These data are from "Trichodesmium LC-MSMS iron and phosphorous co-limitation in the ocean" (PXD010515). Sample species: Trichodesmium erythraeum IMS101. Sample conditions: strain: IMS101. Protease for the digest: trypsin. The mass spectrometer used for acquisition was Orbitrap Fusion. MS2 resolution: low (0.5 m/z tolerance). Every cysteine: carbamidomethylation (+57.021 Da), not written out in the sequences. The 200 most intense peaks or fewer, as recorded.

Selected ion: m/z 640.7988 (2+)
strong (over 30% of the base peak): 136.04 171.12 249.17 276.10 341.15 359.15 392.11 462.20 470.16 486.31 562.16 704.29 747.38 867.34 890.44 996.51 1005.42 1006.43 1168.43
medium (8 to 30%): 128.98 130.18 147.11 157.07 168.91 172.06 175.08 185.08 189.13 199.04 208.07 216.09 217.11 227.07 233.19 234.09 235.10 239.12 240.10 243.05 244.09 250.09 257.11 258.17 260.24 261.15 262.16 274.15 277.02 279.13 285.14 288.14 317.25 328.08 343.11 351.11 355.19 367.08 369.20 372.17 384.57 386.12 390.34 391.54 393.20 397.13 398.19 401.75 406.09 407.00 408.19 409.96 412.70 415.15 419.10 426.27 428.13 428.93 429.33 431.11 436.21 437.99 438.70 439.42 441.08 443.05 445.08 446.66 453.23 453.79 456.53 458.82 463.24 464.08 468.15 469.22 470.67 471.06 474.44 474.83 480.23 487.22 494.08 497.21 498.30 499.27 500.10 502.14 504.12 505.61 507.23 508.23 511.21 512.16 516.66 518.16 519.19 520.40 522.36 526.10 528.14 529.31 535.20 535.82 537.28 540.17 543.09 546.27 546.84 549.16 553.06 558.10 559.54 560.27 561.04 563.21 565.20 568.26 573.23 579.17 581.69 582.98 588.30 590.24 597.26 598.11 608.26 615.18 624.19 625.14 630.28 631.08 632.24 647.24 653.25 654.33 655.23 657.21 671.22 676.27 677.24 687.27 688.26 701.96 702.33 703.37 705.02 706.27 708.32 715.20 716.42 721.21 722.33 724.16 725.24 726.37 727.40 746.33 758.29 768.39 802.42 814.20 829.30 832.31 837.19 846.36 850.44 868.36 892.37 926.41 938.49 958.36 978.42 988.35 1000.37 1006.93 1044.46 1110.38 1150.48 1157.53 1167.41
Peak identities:
147.11 y_1 +K
276.10 y_2 +E
462.20 y_3 +W
590.24 y_4 +Q
704.29 y_5 +N
867.34 y_6 +Y
996.51 y_7 +E
1110.38 y_8 +N
1167.41 y_9 +G
171.12 b_2 +LG
285.14 b_3 +N
1005.42 b_8
397.13 b_4-NH3
988.35 b_8-NH3
257.11 a_3
136.04 Y immonium
463.24 y_3 iso1
868.36 y_6 iso1
1006.43 b_8 iso1
Proposed peptides: {"LGNEYNQWEK": "confident"}
PTMs: none
Chemical formula: C57H81N15O19
Error: -0.2 ppm
Backbone bonds with an ion: 9 of 9
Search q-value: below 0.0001
Protein match: Methyl-accepting chemotaxis sensory transducer (Tery_3246, Q10ZG4)
Protein positions: 468-477
Observed mass: 1279.583 Da
Order taken from the database: none